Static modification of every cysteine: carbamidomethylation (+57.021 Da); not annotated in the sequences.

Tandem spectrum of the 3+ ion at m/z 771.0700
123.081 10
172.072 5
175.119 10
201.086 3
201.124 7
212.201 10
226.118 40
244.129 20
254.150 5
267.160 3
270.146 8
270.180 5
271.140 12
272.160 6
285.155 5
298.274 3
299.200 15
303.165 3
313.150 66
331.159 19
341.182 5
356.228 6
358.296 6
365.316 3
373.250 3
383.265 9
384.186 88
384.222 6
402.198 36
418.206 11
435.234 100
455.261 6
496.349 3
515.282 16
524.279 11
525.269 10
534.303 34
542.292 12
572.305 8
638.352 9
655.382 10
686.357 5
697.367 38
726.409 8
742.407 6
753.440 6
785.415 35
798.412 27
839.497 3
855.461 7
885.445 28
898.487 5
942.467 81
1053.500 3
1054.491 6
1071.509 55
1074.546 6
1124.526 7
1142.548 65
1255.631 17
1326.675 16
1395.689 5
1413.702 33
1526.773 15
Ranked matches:
1. [+43.0058]-SLSALGNVISALAEGSTYVPYR (99%)
Molecular formula: C102H163N27O34; Theoretical neutral mass: 2310.1856 Da; Stretches of unproven order: S1-L2, N7-V8, P20-Y21
Peak assignments:
| m/z | ion |
|---|---|
| 172.072 | internal GN |
| 175.119 | y1 |
| 201.086 | internal AE |
| 201.124 | internal LS |
| 226.118 | b2-H2O |
| 244.129 | b2 |
| 254.150 | internal LSA-H2O |
| 271.140 | internal GNV |
| 272.160 | internal LSA |
| 285.155 | internal LGN |
| 303.165 | a3 |
| 313.150 | b3-H2O |
| 331.159 | b3 |
| 384.186 | b4-H2O |
| 384.222 | internal LGNV |
| 402.198 | b4 |
| 418.206 | y3-NH3 |
| 435.234 | y3 |
| 515.282 | b5 |
| 534.303 | y4 |
| 572.305 | b6 |
| 697.367 | y5 |
| 785.415 | b8 |
| 798.412 | y6 |
| 885.445 | y7 |
| 942.467 | y8 |
| 1053.500 | y9-H2O |
| 1054.491 | y9-NH3 |
| 1071.509 | y9 |
| 1142.548 | y10 |
| 1255.631 | y11 |
| 1326.675 | y12 |
| 1395.689 | y13-H2O |
| 1413.702 | y13 |
| 1526.773 | y14 |

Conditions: Species sampled: Homo sapiens. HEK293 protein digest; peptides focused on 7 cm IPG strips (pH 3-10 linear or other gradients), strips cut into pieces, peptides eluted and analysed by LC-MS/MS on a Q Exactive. The proteins had been digested by trypsin. Peptide fragmentation: HCD.